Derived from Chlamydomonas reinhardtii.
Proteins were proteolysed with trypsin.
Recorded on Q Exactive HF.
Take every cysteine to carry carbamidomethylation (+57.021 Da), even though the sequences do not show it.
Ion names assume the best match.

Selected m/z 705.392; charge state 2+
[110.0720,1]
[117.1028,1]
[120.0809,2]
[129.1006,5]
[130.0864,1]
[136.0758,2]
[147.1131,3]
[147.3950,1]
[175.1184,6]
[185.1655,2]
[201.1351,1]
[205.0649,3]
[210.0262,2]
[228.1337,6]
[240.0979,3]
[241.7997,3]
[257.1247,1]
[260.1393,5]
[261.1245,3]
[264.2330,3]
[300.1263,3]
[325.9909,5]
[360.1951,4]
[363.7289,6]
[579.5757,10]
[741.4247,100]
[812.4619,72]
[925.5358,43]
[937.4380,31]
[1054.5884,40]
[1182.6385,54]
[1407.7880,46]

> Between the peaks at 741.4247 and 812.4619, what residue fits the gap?
The two peaks differ by 71.0372; this matches alanine (A), residue mass 71.0371.

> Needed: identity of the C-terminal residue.
Arginine (R).

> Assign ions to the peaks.
y1: 175.1184
y7: 741.4247
y8: 812.4619
y9: 925.5358
y10: 1054.5884
y11: 1182.6385
b2: 228.1337
int QQ: 257.1247

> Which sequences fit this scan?
VQQEIAPAIEGVR
Est. probability: 99%

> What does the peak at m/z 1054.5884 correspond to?
It is y10 at m/z 1054.5884: the last 10 residues (EIAPAIEGVR), charge 1+.

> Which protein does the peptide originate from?
Plasma membrane ATPase (CHLRE_03g164600v5, A8IFK0), residues 1037 to 1049; it is shared, with other genes numbering 1.

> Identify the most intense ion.
The ion y7 accounts for m/z 741.4247: the last 7 residues (PAIEGVR), charge 1+.